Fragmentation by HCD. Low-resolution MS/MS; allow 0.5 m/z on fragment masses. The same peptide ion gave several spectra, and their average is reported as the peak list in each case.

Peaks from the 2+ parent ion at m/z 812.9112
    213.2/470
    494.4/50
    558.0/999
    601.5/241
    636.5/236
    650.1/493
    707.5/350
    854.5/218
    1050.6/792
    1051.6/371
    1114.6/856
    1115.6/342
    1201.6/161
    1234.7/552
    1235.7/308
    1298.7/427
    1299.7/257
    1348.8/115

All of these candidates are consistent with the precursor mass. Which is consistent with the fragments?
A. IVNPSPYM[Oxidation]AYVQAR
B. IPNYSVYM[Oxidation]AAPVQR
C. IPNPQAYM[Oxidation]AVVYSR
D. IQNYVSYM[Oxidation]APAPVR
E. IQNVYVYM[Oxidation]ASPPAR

A
Series b and y, matched ions: 10 for A, 2 for B, 1 for C, 0 for D and 0 for E.

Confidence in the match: very high
Peak identities:
  213.2 b2
  494.4 b5-NH3
  558.0 y9^2+
  601.5 y10^2+
  636.5 y5
  650.1 y11^2+
  707.5 y6
  854.5 y7
  1114.6 y9
  1115.6 y9 M+1
  1201.6 y10
  1234.7 b11-NH3
  1235.7 b11-NH3 M+1
  1298.7 y11
  1299.7 y11 M+1